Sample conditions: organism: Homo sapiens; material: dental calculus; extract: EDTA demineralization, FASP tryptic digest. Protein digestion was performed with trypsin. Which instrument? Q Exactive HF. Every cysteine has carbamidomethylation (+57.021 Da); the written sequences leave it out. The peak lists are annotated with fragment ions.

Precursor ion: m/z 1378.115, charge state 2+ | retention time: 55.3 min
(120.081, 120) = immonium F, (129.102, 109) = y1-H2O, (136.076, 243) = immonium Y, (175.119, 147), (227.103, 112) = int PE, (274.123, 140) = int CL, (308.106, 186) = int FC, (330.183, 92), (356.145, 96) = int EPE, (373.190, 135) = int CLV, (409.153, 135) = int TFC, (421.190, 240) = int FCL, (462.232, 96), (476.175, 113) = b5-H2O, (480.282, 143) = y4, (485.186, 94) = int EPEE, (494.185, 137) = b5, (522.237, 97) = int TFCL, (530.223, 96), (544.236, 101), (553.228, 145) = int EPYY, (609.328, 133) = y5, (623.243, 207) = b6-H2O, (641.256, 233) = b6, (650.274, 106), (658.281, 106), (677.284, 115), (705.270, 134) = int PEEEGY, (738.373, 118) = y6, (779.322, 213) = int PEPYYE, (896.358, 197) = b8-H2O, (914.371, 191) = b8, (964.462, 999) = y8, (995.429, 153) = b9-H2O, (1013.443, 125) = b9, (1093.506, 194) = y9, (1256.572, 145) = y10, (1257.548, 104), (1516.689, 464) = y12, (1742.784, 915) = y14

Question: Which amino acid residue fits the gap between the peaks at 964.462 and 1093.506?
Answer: The gap amounts to 129.044; the matching residue is glutamate (E) at residue mass 129.043.

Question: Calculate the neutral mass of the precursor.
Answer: Applying (m/z − 1.00728) × 2 yields 2754.215 Da.

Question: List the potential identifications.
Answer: GGDYTFCLVPEPYYEPEEEGYIK 0.99

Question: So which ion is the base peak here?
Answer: The ion at m/z 964.462 is y8, corresponding to the last 8 residues (PEEEGYIK), charge 1+.